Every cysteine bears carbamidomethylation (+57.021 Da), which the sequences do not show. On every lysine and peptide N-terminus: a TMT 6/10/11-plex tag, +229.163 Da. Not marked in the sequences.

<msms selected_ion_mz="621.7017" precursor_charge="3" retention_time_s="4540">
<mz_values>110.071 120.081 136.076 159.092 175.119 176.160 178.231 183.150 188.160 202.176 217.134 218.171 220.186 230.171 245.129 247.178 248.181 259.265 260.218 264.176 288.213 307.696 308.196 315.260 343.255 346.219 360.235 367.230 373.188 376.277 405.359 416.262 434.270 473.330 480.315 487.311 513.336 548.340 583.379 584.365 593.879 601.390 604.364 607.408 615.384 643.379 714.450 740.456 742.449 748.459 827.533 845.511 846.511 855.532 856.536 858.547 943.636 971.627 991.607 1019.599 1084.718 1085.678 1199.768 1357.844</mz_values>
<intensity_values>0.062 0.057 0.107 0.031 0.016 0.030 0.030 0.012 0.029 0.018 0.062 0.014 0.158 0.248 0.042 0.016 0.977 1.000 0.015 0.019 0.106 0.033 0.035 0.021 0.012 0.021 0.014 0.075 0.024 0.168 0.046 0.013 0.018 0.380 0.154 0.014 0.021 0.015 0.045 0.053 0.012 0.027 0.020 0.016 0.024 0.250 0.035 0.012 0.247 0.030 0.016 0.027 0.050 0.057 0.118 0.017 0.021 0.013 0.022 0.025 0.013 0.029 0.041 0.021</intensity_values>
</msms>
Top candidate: HLYVLYPFQPK
Match probability: 99%
Lower-ranked matches: none
Formula: C87[13C]8H141N17[15N]2O19; Monoisotopic mass: 1862.0860 Da; Error: -1.5 ppm; Cleavages seen: 10 of 10; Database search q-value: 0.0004; From protein: TPR repeat-containing protein YsoA (ysoA, P94569); Location: 269-279; Species: Bacillus subtilis; Observed mass: 1862.083 Da; Order taken from the database: none
Peak annotations: y(1) = 376.277 | y(2) = 473.330 | y(3) = 601.390 | y(4) = 748.459 | y(5) = 845.511 | b(1) = 367.230 | b(2) = 480.315 | b(3) = 643.379 | b(4) = 742.449 | b(5) = 855.532 | y(3)-18 = 583.379 | y(3)-17 = 584.365 | a(3) = 615.384 | a(4) = 714.450 | a(5) = 827.533 | internal PFQ = 373.188 | immonium H = 110.071 | immonium F = 120.081 | immonium Y = 136.076 | whole tag = 230.171

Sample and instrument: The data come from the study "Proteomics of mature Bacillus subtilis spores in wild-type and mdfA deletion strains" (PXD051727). Sampled organism(s): Bacillus subtilis PY79. The sample: strain: PY79; material: mature spores; extract: high pH reversed-phase peptide fraction; fraction: 8. Digestion protease: trypsin. Mass spectrometer: Orbitrap Fusion.